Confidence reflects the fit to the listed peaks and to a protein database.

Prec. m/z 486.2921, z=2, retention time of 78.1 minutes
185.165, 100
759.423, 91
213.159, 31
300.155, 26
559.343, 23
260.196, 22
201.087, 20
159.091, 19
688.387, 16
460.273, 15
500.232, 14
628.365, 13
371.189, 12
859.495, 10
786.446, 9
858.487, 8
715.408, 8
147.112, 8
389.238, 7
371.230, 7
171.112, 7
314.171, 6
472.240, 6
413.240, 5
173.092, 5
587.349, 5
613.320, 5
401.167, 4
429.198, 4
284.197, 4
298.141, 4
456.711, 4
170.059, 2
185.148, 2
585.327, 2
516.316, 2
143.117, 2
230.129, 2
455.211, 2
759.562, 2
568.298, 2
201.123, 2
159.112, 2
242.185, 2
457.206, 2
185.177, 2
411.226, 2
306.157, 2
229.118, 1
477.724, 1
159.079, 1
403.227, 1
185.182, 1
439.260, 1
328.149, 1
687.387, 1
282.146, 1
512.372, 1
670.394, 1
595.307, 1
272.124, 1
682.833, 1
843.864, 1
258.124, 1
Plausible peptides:
* LVAEVAELK (0.99)
Modified residues: none
Monoisotopic mass: 970.5699 Da
Mass error: -0.3 ppm
Cleavages seen: 8 of 8
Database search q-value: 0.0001
Protein match: Translation initiation factor IF-2 (infB, Q6MMS6)
Taxon: Bdellovibrio bacteriovorus
Fragment assignments:
185.165, 100 a2
759.423, 91 y7
213.159, 31 b2
300.155, 26 internal-VAE
559.343, 23 y5
260.196, 22 y2
201.087, 20 internal-AE
159.091, 19 unknown
688.387, 16 y6
460.273, 15 y4
500.232, 14 unknown
628.365, 13 unknown
371.189, 12 internal-AEVA
859.495, 10 unknown
786.446, 9 unknown
858.487, 8 y8
715.408, 8 unknown
147.112, 8 y1
389.238, 7 y3
371.230, 7 y3-H2O
171.112, 7 internal-VA
314.171, 6 internal-AEL
472.240, 6 unknown
413.240, 5 b4
173.092, 5 internal-AE-CO
587.349, 5 unknown
613.320, 5 unknown
401.167, 4 unknown
429.198, 4 internal-EVAE
284.197, 4 b3
298.141, 4 unknown
456.711, 4 unknown
170.059, 2 unknown
185.148, 2 unknown
585.327, 2 unknown
516.316, 2 unknown
143.117, 2 internal-VA-CO
230.129, 2 unknown
455.211, 2 unknown
759.562, 2 unknown
568.298, 2 unknown
201.123, 2 internal-EV-CO
159.112, 2 unknown
242.185, 2 y2-H2O
457.206, 2 unknown
185.177, 2 unknown
411.226, 2 unknown
306.157, 2 unknown
229.118, 1 internal-EV
477.724, 1 unknown
159.079, 1 unknown
403.227, 1 unknown
185.182, 1 unknown
439.260, 1 unknown
328.149, 1 unknown
687.387, 1 unknown
282.146, 1 internal-VAE-H2O
512.372, 1 unknown
670.394, 1 unknown
595.307, 1 unknown
272.124, 1 unknown
682.833, 1 unknown
843.864, 1 unknown
258.124, 1 unknown

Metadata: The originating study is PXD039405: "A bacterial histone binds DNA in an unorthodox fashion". Sample conditions: organism: Bdellovibrio bacteriovorus; material: cells; extract: whole cell extract; method: Q Exactive, HCD, 120 min gradient. Peptides were generated by digestion with trypsin. The method of fragmentation was HCD.